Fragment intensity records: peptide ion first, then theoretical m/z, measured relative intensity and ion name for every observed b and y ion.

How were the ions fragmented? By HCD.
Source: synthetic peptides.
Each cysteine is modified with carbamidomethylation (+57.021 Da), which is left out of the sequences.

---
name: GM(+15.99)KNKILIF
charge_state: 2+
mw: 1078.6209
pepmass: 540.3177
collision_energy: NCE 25
msms:
  166.086: 65  # y1
  205.064: 11  # b2
  279.170: 44  # y2
  333.159: 3  # b3
  344.694: 3  # b6++
  392.254: 3  # y3
  401.236: 30  # b7++
  438.289: 11  # y7++
  447.202: 2  # b4
  457.778: 100  # b8++
  505.338: 2  # y4
  511.807: 4  # y8++
  575.297: 5  # b5
  633.433: 3  # y5
  688.381: 21  # b6
  747.476: 12  # y6
  801.465: 54  # b7
  875.571: 13  # y7

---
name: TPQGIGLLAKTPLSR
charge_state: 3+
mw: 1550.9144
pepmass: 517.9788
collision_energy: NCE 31
msms:
  175.119: 7  # y1
  199.108: 19  # b2
  236.648: 12  # y4++
  262.151: 4  # y2
  287.171: 9  # y5++
  327.166: 4  # b3
  351.219: 12  # y6++
  375.235: 5  # y3
  384.188: 5  # b4
  386.737: 7  # y7++
  443.279: 14  # y8++
  472.288: 100  # y4
  490.300: 9  # b10++
  497.272: 5  # b5
  499.821: 4  # y9++
  528.332: 28  # y10++
  540.824: 5  # b11++
  554.293: 5  # b6
  573.336: 67  # y5
  584.874: 11  # y11++
  613.385: 88  # y12++
  667.377: 14  # b7
  677.414: 54  # y13++
  701.430: 28  # y6
  725.941: 19  # y14++
  772.468: 30  # y7
  780.461: 7  # b8
  851.499: 5  # b9
  885.552: 11  # y8
  1055.657: 5  # y10

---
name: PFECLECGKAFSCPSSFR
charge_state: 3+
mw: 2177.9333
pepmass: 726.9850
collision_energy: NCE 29
msms:
  175.119: 18  # y1
  245.128: 31  # b2
  374.171: 22  # b3
  377.171: 8  # y6++
  534.202: 9  # b4
  593.304: 53  # y5
  596.760: 9  # b10++
  622.298: 6  # y11++
  647.286: 10  # b5
  702.313: 24  # y12++
  753.335: 17  # y6
  766.835: 17  # y13++
  776.328: 8  # b6
  823.377: 16  # y14++
  840.367: 42  # y7
  903.392: 43  # y15++
  967.913: 100  # y16++
  987.435: 49  # y8
  1041.448: 58  # y17++
  1058.472: 43  # y9
  1186.567: 7  # y10
  1243.589: 14  # y11